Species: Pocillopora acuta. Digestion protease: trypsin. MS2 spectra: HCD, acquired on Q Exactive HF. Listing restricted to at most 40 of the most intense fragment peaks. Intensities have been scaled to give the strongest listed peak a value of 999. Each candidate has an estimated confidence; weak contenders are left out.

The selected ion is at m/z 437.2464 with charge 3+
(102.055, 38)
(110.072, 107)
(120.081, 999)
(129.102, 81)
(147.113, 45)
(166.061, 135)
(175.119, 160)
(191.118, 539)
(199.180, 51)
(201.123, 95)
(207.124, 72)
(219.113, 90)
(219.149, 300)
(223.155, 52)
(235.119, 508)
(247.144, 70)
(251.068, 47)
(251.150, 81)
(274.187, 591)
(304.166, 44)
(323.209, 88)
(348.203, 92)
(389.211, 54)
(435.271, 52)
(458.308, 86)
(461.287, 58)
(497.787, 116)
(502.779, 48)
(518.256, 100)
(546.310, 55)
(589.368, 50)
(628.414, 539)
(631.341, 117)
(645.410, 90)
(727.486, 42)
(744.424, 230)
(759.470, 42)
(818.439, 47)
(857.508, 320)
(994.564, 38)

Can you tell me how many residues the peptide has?
Peptide length = 11 residues.

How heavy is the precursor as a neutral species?
The m/z less the proton mass (1.00728), all multiplied by 3, is 1308.717 Da.

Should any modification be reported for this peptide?
The answer is no.

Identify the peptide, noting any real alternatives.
{"AFPHLLIEDVR": "99%"}

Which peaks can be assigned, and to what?
102.055 = imm. E, 110.072 = imm. H, 120.081 = imm. F, 175.119 = y(1), 191.118 = a(2), 207.124 = int. PH-28, 219.113 = b(2), 223.155 = int. HL-28, 235.119 = int. PH, 251.150 = int. HL, 274.187 = y(2), 348.203 = int. PHL, 389.211 = y(3), 461.287 = int. PHLL, 497.787 = y(8)(2+), 518.256 = y(4), 546.310 = y(9)(2+), 631.341 = y(5), 744.424 = y(6), 857.508 = y(7), 994.564 = y(8)